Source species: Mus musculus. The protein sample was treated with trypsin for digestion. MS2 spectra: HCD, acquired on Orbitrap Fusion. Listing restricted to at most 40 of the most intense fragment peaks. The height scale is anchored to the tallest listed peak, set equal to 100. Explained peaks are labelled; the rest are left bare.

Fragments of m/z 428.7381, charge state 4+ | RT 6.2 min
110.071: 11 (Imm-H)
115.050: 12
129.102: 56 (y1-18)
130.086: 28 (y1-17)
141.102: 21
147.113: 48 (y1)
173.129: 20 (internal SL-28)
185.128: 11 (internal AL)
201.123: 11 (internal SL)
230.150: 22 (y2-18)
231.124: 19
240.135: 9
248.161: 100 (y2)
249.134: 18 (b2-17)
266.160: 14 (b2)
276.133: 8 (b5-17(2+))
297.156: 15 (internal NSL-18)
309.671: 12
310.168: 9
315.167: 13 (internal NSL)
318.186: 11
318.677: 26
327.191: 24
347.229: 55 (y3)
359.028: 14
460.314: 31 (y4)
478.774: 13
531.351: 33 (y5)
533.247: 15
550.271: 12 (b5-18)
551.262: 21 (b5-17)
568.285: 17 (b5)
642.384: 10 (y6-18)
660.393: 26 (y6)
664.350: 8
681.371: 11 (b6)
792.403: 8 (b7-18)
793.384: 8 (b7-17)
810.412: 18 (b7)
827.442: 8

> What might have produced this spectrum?
KHTNSLEK[GG]EALVTK, 99%

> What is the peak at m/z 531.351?
m/z 531.351 is y5: the last 5 residues (ALVTK), charge 1+.

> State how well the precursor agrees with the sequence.
The deviation from the calculated m/z of 428.7389 is -1.8 ppm.